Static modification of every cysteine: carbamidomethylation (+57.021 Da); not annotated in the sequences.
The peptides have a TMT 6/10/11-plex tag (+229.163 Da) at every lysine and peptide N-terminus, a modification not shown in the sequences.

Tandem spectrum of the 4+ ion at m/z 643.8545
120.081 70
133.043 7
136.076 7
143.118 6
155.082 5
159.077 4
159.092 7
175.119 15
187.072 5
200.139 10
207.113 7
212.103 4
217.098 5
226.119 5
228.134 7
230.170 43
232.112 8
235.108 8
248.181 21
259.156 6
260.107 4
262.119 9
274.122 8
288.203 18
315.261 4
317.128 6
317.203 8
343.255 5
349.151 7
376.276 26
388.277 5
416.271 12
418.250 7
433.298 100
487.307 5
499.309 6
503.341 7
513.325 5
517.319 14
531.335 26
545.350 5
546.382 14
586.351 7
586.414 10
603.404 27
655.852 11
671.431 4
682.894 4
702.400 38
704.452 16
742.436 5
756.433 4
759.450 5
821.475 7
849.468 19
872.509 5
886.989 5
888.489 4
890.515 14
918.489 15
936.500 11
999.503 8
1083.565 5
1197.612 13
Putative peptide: SVTQGFSFNILCVGETGIGK
Posterior probability: 99%
Lower-ranked matches: n/a
PTMs: only the fixed ones; Chemical formula: C109[13C]8H188N26[15N]2O34S; From protein: Septin-8 (Septin8, Q8CHH9); Position in protein: 38-57; Observed mass: 2571.389 Da; Order taken from the database: Q4-G5, I10-V13, G14-E15
Marked peaks:
* 433.298 = y2
* 120.081 = imm(F)
* 230.170 = tag ion
* 702.400 = b5
* 603.404 = y4
* 376.276 = y1
* 849.468 = b6
* 704.452 = y5
* 918.489 = b7-H2O
* 517.319 = b3
* 890.515 = y7
* 546.382 = y3
* 1197.612 = b9
* 416.271 = b2
* 936.500 = b7
* 200.139 = internal-NI-CO
* 262.119 = internal-FN
* 317.203 = b1
* 274.122 = internal-LC
* 232.112 = internal-CV-CO
* 235.108 = internal-FS
* 821.475 = a6
* 228.134 = internal-NI
* 133.043 = imm(C(cam))
* 349.151 = internal-SFN
* 207.113 = internal-FS-CO
* 499.309 = b3-H2O
* 317.128 = internal-CVG
* 388.277 = a2
* 217.098 = internal-FS-H2O
* 872.509 = y7-H2O
* 187.072 = internal-GE
* 1083.565 = b8
* 260.107 = internal-CV
* 159.077 = internal-TG

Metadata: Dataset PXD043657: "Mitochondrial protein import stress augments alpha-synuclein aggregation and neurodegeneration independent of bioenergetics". Sample from Mus musculus. The sample: material: spinal cord, Triton X-100 insoluble fraction; extract: 0.5% Triton X-100 insoluble fraction. Enzyme used for proteolysis: trypsin. Note that the instrument was Orbitrap Fusion Lumos.